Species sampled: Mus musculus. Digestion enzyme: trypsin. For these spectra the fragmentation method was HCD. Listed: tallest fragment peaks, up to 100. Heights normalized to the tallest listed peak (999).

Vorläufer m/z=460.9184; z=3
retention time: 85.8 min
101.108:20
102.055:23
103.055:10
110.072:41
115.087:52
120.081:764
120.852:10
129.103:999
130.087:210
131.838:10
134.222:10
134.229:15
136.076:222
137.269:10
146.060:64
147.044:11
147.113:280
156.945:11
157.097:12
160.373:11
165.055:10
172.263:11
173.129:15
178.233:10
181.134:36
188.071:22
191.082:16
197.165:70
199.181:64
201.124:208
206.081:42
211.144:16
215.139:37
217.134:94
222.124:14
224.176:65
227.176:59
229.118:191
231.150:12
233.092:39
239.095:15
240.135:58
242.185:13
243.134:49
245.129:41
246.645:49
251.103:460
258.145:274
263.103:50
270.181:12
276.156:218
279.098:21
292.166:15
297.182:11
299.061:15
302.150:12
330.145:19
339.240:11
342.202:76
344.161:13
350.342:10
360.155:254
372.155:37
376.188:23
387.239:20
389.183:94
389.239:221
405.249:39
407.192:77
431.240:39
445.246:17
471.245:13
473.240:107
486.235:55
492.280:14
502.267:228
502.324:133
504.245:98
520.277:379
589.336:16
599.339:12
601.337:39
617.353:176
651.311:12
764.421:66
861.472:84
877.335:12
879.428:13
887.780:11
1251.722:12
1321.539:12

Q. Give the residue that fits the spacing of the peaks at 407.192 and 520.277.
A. The spacing of 113.085 matches leucine or isoleucine (L/I), whose residue mass is 113.084.

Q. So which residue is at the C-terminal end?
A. Lysine, symbol K.

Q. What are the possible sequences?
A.
  DYKIPFDLLEK [near certain]

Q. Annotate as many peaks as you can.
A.
101.108 → imm(K)
102.055 → imm(E)
120.081 → imm(F)
129.103 → y1-H2O+
130.087 → y1-NH3+
136.076 → imm(Y)
147.113 → y1+
199.181 → int LL-CO
201.124 → int DL-CO
211.144 → int IP
215.139 → int LE-CO
217.134 → int PF-CO
227.176 → int LL
229.118 → int DL
242.185 → int KI
243.134 → int LE
245.129 → int PF
251.103 → a2+
258.145 → y2-H2O+
263.103 → int FD
276.156 → y2+
279.098 → b2+
292.166 → int YK
339.240 → int KIP
342.202 → int DLL
360.155 → int PFD
376.188 → int FDL
389.183 → b3-H2O+
389.239 → y3+
405.249 → int YKI
407.192 → b3+
431.240 → y7++
471.245 → int DLLE
473.240 → int IPFD
492.280 → a4+
502.267 → b4-H2O+
502.324 → y4+
520.277 → b4+
599.339 → y5-H2O+
617.353 → y5+
764.421 → y6+
861.472 → y7+
879.428 → b7+